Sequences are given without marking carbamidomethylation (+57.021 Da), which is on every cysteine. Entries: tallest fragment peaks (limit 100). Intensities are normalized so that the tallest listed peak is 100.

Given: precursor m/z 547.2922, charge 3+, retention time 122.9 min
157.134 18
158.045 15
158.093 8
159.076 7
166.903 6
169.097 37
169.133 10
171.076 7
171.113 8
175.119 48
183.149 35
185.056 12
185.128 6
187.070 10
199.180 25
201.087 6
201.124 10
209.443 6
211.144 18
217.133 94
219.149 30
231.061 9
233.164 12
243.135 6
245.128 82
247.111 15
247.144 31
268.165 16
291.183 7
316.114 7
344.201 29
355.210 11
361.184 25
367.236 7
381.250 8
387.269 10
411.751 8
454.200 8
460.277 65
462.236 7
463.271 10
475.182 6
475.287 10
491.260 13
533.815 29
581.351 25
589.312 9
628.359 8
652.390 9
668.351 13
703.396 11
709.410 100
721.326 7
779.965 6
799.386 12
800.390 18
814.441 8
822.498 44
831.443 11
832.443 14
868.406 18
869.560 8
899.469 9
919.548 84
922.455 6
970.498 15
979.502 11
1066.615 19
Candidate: N[Deamidated]DPFVFPLGAGHVIR
How sure: very high
Theoretical neutral mass: 1638.8518 Da
Bonds covered: 10 of 14
From protein: Peptidyl-prolyl cis-trans isomerase (fbp, Q1LQ78)
Labelled peaks: 175.119 (y1), 387.269 (y3), 581.351 (y5), 291.183 (y5(2+)), 652.390 (y6), 709.410 (y7), 355.210 (y7(2+)), 822.498 (y8), 411.751 (y8(2+)), 919.548 (y9), 460.277 (y9(2+)), 1066.615 (y10), 533.815 (y10(2+)), 231.061 (b2), 475.182 (b4), 158.093 (y1-17), 268.165 (internal PLG)

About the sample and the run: The sample derives from Cupriavidus metallidurans CH34. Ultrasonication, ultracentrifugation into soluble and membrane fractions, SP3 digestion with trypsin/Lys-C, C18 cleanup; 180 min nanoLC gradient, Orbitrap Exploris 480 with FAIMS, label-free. Experimental condition: medium: Tris-buffered mineral salt medium with sodium gluconate. The sample was digested using trypsin. Acquisition details: instrument Orbitrap Exploris 480, fragmentation HCD.